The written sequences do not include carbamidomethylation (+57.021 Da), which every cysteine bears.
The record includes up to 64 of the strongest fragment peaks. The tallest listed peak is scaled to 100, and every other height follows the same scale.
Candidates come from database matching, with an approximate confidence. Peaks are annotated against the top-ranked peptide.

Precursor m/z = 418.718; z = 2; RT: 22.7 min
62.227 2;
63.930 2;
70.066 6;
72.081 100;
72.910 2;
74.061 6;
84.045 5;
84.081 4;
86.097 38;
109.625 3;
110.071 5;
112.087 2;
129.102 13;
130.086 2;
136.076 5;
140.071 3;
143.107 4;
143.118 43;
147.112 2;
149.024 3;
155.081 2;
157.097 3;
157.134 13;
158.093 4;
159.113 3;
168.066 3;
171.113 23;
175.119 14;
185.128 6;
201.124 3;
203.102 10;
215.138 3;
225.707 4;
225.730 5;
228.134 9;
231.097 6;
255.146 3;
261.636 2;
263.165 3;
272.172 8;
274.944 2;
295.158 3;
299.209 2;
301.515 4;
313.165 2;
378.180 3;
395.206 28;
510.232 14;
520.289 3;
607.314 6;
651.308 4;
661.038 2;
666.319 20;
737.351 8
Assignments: {"y1+": 175.119, "y3+": 395.206, "y4+": 510.232, "y6+": 666.319, "y7+": 737.351, "b2+": 171.113, "b3+": 228.134, "y1-NH3+": 158.093, "y3-NH3+": 378.180, "a2+": 143.118, "int GV-CO": 129.102, "int GV": 157.097, "immonium V": 72.081, "immonium R-NH3": 112.087, "immonium Y": 136.076}
What it could be:
1) VAGVDYGR: 0.99
Mods: none
Molecular formula: C36H57N11O12

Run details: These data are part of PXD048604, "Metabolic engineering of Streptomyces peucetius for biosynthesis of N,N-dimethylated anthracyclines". Species: Streptomyces peucetius subsp. caesius. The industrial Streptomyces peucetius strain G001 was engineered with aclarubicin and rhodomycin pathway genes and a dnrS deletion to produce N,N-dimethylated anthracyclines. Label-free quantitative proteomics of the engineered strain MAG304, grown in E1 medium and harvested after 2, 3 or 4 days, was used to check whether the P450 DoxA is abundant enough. Proteins were proteolysed with trypsin. These are HCD spectra acquired on Q Exactive HF.